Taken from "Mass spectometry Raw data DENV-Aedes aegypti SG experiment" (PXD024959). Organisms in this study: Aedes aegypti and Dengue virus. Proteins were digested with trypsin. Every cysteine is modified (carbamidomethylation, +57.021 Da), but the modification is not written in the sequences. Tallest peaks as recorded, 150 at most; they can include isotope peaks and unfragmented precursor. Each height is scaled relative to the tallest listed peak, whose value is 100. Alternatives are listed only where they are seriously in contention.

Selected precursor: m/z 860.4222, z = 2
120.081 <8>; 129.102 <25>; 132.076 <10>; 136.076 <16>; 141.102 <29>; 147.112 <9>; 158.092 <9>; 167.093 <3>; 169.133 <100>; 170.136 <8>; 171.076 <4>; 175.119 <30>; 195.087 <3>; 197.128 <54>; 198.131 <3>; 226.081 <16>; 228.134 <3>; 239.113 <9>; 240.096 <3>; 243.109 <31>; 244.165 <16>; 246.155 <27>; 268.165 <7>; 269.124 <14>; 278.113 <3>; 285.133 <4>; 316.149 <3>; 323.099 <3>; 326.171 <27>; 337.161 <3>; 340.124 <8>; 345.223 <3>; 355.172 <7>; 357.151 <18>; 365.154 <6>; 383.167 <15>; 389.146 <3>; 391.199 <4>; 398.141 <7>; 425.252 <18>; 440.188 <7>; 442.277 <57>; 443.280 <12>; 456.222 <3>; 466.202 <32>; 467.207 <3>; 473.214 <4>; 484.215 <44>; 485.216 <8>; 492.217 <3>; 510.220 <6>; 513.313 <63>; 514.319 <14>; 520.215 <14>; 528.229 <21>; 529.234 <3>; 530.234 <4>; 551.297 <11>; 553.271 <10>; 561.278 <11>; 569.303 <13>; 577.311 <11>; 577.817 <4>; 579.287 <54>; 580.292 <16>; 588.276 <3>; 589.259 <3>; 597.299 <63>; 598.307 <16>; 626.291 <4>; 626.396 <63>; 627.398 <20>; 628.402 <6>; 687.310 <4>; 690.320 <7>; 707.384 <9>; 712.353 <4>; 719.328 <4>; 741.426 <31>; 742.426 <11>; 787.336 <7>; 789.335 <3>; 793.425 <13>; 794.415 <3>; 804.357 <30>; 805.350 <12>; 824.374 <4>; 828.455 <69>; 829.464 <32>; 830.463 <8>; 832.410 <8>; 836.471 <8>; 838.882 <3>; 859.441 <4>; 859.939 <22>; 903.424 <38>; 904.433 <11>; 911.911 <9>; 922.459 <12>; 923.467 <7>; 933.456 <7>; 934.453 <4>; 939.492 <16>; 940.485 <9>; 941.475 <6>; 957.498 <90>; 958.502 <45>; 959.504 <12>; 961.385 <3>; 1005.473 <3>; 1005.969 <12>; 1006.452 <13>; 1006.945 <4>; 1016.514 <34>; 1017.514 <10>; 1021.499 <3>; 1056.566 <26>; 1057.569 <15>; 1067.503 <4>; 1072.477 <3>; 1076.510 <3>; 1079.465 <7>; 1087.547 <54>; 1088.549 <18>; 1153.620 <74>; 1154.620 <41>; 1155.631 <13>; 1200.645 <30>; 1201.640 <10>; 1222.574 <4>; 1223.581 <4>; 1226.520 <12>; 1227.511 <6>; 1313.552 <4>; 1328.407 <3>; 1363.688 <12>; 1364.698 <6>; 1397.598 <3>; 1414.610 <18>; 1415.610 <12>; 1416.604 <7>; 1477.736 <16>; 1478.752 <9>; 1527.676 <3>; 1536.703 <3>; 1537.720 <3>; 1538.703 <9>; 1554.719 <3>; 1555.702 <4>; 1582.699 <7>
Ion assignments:
y1 +R: 175.119
y2 +A: 246.155
y6: 690.320
y7 +N: 804.357
y8 +V: 903.424
y9 +L: 1016.514
y10 +A: 1087.547
y12 +YL: 1363.688
y13 +N: 1477.736
b2 +NQ: 243.109
b3 +N: 357.151
b4 +Y: 520.215
y1-NH3: 158.092
y7-NH3: 787.336
b2-NH3: 226.081
b3-NH3: 340.124
b6-NH3: 687.310
a4: 492.217
int NYL: 391.199
Imm-Y: 136.076
y8 iso1: 904.433
y9 iso1: 1017.514
y10 iso1: 1088.549
y12 iso1: 1364.698
y13 iso1: 1478.752
Sequences that fit:
* NQNYLALVNTNNDAR - 99%
Monoisotopic mass: 1718.8336 Da | Intensity explained: 19% | Cleavages seen: 10 of 14 | Measured neutral mass: 1718.830 Da